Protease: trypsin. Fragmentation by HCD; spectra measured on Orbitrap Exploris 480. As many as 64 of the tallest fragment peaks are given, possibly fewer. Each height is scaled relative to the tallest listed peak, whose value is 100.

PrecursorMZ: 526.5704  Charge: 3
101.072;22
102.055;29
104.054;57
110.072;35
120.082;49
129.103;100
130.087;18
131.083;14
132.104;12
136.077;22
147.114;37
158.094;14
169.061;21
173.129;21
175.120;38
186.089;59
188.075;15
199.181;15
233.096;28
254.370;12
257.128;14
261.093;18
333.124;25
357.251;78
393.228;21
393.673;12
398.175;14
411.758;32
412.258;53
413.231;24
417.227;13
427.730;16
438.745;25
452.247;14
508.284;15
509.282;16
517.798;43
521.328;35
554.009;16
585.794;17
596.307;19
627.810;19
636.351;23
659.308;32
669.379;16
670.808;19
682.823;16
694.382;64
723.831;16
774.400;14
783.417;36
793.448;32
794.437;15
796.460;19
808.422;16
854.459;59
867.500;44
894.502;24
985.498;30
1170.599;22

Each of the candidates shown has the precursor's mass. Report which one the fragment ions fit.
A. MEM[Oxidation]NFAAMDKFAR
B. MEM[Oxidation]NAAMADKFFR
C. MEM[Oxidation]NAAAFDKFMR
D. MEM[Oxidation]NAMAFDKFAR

D - MEM[Oxidation]NAMAFDKFAR. Totals of matched b and y ions: 8 for A, 7 for B, 6 for C and 12 for D.

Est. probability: 99%
Explained peaks: imm E 102.055; imm M 104.054; imm F 120.082; y1-NH3 158.094; y1 175.120; a2 233.096; b2 261.093; int(M[Oxidation]NA) 333.124; y3 393.228; y7^2 427.730; y4 521.328; y10^2 585.794; y5 636.351; y11^2 659.308; y12^2 723.831; y6 783.417; y7 854.459; y8 985.498; y10 1170.599
Likely also present: GQAYYIPIK/2 at m/z 526.79, with y1 147.114; b2 186.089; b3 257.128; y3 357.251; y6 796.460; y7 867.500